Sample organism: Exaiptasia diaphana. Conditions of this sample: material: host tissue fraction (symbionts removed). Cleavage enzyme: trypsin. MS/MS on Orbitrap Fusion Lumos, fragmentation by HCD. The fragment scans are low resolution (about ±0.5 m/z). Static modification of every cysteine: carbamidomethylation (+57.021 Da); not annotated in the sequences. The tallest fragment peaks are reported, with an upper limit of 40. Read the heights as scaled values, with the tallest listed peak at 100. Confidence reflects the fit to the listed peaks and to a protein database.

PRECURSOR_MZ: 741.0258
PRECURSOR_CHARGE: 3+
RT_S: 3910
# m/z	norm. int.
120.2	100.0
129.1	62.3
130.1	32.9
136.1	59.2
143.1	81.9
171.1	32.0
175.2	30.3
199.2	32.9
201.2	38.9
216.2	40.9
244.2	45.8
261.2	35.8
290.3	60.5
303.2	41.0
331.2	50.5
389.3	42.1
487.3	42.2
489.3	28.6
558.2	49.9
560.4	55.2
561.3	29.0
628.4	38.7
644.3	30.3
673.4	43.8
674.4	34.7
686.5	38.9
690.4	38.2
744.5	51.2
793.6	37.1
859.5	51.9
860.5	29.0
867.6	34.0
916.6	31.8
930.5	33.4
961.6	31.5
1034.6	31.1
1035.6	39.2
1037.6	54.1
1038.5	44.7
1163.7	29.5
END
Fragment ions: 120.2 = F immonium | 129.1 = y1-H2O+ | 560.4 = y5+ | 859.5 = y8+ | 744.5 = y7+ | 673.4 = y6+ | 216.2 = b2+ | 261.2 = y2+ | 930.5 = y9+ | 644.3 = y12++ | 860.5 = y8+ iso1 | 489.3 = y4+
Peptide call: NTFSEEILNENADAIADLNK
Estimated confidence: 0.90
Modified residues: none
Molecular formula: C94H149N25O37
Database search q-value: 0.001
Source protein: BRO1 domain-containing protein (A0A913YFW3)
Protein's organism: Exaiptasia diaphana
Observed mass: 2220.056 Da